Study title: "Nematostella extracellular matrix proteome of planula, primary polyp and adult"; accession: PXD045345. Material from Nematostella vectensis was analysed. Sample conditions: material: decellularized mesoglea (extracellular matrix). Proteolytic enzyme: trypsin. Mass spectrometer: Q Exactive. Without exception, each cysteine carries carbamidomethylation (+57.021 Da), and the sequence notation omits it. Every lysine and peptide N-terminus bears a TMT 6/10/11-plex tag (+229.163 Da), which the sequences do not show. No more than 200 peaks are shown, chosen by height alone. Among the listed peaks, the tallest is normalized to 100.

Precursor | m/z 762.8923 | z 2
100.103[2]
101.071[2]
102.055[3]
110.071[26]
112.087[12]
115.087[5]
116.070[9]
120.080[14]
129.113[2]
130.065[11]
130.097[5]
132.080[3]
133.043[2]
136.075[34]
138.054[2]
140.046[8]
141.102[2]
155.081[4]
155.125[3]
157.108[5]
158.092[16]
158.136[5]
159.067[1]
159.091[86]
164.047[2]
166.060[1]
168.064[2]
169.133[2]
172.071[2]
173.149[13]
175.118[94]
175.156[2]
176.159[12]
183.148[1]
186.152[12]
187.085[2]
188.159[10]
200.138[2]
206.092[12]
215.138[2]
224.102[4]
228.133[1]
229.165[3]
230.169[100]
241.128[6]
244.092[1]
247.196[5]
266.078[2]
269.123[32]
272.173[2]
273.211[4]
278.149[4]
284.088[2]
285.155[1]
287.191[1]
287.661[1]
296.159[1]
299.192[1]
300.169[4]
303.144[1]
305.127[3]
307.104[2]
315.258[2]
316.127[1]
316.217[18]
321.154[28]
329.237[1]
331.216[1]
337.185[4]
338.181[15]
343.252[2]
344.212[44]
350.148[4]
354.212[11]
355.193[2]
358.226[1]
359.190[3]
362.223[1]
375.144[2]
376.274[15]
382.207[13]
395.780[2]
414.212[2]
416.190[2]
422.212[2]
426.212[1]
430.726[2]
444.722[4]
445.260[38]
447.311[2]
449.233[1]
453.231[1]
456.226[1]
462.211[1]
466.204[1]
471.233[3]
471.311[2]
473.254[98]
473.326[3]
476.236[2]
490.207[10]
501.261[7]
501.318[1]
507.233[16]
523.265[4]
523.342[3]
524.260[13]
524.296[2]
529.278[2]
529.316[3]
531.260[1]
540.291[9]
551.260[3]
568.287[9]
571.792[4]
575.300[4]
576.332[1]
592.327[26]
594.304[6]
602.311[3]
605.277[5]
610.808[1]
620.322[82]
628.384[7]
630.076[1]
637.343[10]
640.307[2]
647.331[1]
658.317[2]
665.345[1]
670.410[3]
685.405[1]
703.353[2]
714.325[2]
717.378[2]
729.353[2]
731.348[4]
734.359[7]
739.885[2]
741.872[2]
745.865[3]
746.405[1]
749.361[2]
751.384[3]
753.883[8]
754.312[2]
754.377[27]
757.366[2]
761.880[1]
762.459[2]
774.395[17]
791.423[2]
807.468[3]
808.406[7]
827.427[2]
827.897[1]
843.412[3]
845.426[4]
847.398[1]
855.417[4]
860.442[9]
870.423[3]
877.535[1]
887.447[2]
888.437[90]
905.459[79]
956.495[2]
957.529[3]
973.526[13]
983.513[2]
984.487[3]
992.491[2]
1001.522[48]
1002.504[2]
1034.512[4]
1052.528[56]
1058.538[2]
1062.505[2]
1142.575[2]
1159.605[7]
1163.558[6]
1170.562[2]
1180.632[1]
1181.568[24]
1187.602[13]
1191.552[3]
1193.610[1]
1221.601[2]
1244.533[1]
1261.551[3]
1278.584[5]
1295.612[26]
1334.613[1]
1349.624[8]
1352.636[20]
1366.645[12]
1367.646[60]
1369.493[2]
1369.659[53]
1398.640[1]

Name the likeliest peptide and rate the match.
- NEFPGNLWYR (99%)

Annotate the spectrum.
Imm-E = 102.055, Imm-R-NH3 = 112.087, Imm-F = 120.080, Imm-R = 129.113, Imm-Y = 136.075, internal PG = 155.081, y1-H2O = 157.108, y1-NH3 = 158.092, Imm-W = 159.091, internal GN = 172.071, y1 = 175.118, internal NL-CO = 200.138, internal NL = 228.133, cleaved tag = 230.169, internal PGN = 269.123, internal LW-CO = 272.173, internal GNL = 285.155, internal LW = 300.169, a1 = 316.217, y2-NH3 = 321.154, y2 = 338.181, b1 = 344.212, internal WY = 350.148, internal PGNL = 382.207, internal NLW = 414.212, internal FPGN = 416.190, y7-NH3(2+) = 444.722, a2 = 445.260, y7(2+) = 453.231, b2-NH3 = 456.226, internal GNLW = 471.233, b2 = 473.254, y3-NH3 = 507.233, y3 = 524.260, internal PGNLW = 568.287, a3 = 592.327, b3-H2O = 602.311, b3 = 620.322, y4 = 637.343, b4 = 717.378, internal PGNLWY = 731.348, y5-NH3 = 734.359, a5 = 746.405, y5 = 751.384, prec-H2O(2+) = 753.883, prec-NH3(2+) = 754.377, b5-NH3 = 757.366, b5 = 774.395, y6 = 808.406, a6 = 860.442, b6-H2O = 870.423, b6 = 888.437, y7 = 905.459, a7 = 973.526, b7-H2O = 983.513, b7-NH3 = 984.487, b7 = 1001.522, y8 = 1052.528, a8 = 1159.605, y9-H2O = 1163.558, y9 = 1181.568, b8 = 1187.602

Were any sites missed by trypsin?
Zero missed sites.

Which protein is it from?
UMOD/GP2/OIT3-like D8C domain-containing protein (NEMVEDRAFT_v1g239785, A7RPI3), residues 73 to 82 (other genes whose proteins hold it: 2).

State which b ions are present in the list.
b1, b2, b3, b4, b5, b6, b7 and b8.